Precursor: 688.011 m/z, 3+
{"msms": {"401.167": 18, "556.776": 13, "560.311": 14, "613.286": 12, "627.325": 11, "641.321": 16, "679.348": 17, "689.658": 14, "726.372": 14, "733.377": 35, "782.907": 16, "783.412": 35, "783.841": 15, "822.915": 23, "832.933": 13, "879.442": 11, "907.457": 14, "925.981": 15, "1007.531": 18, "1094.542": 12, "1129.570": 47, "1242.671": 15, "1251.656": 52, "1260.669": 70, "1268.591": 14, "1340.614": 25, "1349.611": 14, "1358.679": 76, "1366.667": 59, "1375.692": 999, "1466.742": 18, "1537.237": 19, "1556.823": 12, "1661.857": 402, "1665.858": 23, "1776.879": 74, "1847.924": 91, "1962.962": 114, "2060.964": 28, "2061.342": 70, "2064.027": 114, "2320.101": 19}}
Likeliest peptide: VDADPVVDNSQKRYRAASA
How sure: 0.99
Close rivals: -
Elemental formula: C86H140N28O31
Share of listed intensity explained: 34%
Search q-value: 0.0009
Protein match: Cytosolic acyl coenzyme A thioester hydrolase (Acot7, Q91V12)
Protein's organism: Mus musculus
Observed mass: 2061.011 Da
Residues the ladder does not order: N9-K12, R13-A19
Identified fragments: 401.17: b4 | 560.31: y10-18^2+ | 733.38: y13^2+ | 782.91: y14^2+ | 822.92: y15-17^2+ | 1251.66: y11 | 1268.59: b12 | 1366.67: y12 | 1661.86: y15 | 1776.88: y16 | 1847.92: y17 | 1962.96: y18

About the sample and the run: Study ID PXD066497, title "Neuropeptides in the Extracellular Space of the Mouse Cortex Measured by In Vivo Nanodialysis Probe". In terms of species, the sample is from Mus musculus. No protease was used to prepare these peptides. Mass spectrometer used: timsTOF Pro.